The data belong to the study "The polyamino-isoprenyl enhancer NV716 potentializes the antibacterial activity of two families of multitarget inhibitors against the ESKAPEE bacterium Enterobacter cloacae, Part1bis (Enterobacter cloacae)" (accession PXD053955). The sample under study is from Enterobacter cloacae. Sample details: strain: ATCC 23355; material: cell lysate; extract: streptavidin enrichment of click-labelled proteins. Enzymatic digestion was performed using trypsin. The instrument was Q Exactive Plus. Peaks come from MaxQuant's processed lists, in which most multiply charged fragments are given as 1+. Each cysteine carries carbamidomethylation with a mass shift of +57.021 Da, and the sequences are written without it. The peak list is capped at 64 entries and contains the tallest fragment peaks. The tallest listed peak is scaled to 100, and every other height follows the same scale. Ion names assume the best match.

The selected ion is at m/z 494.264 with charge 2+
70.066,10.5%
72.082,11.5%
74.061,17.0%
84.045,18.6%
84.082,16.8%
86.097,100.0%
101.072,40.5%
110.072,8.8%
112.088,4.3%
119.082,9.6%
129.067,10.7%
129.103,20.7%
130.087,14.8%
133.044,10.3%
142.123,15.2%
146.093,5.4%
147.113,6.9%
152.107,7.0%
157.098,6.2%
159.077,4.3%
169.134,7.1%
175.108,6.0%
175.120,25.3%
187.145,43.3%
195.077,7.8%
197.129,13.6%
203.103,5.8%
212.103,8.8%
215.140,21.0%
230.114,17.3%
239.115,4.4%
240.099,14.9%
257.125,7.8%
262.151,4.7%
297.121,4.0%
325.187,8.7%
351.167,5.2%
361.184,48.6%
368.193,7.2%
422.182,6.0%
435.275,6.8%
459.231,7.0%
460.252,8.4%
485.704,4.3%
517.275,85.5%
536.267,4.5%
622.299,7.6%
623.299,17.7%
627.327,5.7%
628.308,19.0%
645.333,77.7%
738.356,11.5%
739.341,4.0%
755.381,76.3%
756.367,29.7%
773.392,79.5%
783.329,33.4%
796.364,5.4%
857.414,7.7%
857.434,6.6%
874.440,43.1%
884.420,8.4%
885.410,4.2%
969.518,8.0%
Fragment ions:
mz,ion
175.12,y1 +R
361.18,y3 +GE
460.25,y4 +V
517.28,y5 +G
645.33,y6 +Q
773.39,y7 +Q
874.44,y8 +T
215.14,b2 +LT
627.33,y6-18
628.31,y6-17
755.38,y7-18
756.37,y7-17
857.41,y8-17
197.13,b2-18
325.19,b3-18
187.15,a2
129.10,int. GV-28
157.10,int. GV
212.10,int. TQ-18
230.11,int. TQ
257.13,int. QQ
72.08,immonium V
74.06,immonium T
84.05,immonium E-18
86.10,immonium L/I
101.07,immonium Q
112.09,immonium R-17
Shortlist:
1. LTQQGVGER (0.99)
Theoretical neutral mass: 986.5145 Da; Intensity explained: 72%; Bonds covered: 7 of 8; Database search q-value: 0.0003; From protein: Lipopolysaccharide heptosyltransferase 3 (rfaQ, A0A7H8UAJ5); Protein positions: 186-194; Organism: Enterobacter cloacae; Residues whose order the peaks leave open: G7-E8